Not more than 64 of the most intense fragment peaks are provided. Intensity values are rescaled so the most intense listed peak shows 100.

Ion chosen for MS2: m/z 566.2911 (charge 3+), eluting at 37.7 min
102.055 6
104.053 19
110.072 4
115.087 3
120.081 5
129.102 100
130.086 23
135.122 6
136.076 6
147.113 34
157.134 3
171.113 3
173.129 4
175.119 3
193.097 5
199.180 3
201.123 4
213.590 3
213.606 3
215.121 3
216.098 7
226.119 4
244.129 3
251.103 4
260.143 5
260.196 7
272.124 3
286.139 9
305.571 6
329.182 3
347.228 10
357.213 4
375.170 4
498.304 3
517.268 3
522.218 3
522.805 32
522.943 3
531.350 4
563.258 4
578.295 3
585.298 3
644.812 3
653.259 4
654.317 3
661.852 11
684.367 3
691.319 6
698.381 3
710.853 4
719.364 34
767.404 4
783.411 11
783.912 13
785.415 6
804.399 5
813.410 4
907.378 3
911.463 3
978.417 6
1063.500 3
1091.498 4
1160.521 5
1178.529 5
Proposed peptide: MKDYDLREDAISIK
P(correct): 0.99
PTMs: none; Elemental formula: C73H121N19O25S; Explained intensity: 67%; Bond coverage: 8 of 13; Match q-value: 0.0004; Protein match: Nebulin (Neb, A0A571BF58); Location: 3977-3990; Species: Mus musculus; Neutral mass: 1695.851 Da; Residues whose order the peaks leave open: Y4-D5, L6-D9, A10-I11
Peak labels:
  147.11 y1+
  260.20 y2+
  347.23 y3+
  531.35 y5+
  522.81 y9++
  661.85 y11++
  719.36 y12++
  783.41 y13++
  260.14 b2+
  375.17 b3+
  653.26 b5+
  129.10 y1-H2O+
  130.09 y1-NH3+
  710.85 y12-NH3++
  173.13 int(IS-CO)
  201.12 int(IS)
  244.13 int(KD)
  522.22 int(KDYD)
  102.06 Imm-E
  104.05 Imm-M
  136.08 Imm-Y
  783.91 y13++ iso1

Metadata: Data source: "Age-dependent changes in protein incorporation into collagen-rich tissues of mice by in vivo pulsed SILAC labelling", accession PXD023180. The sample is from Mus musculus. The digesting enzyme was trypsin. The fragments were produced by HCD.